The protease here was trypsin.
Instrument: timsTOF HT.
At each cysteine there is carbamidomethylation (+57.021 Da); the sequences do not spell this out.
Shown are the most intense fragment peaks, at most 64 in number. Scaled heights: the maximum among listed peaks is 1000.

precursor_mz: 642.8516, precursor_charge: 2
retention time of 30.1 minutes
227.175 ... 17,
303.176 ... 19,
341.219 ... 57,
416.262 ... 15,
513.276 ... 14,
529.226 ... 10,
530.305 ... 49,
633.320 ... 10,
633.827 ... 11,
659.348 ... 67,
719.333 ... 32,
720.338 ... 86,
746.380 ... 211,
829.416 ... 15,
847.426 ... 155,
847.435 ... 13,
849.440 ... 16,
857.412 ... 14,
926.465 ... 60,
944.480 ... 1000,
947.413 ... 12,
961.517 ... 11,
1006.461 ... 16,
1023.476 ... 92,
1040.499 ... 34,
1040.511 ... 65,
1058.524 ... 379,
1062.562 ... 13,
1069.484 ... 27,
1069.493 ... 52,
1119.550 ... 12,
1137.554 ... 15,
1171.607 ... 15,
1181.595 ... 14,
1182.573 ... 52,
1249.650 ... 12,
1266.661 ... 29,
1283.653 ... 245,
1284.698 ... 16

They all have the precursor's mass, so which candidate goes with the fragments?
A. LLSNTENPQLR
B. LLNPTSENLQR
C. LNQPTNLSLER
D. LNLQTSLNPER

Option B. Matched b and y ions: 4 for A, 11 for B, 1 for C and 3 for D.

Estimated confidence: 0.99
Ion assignments: b2 = 227.175, y2 = 303.176, b3 = 341.219, y3 = 416.262, y4-17 = 513.276, internal-PTSEN = 529.226, y4 = 530.305, y5 = 659.348, y6 = 746.380, y7-18 = 829.416, y7 = 847.426, y8-18 = 926.465, y8 = 944.480, y9-18 = 1040.511, y9 = 1058.524, y10 = 1171.607, parent = 1284.698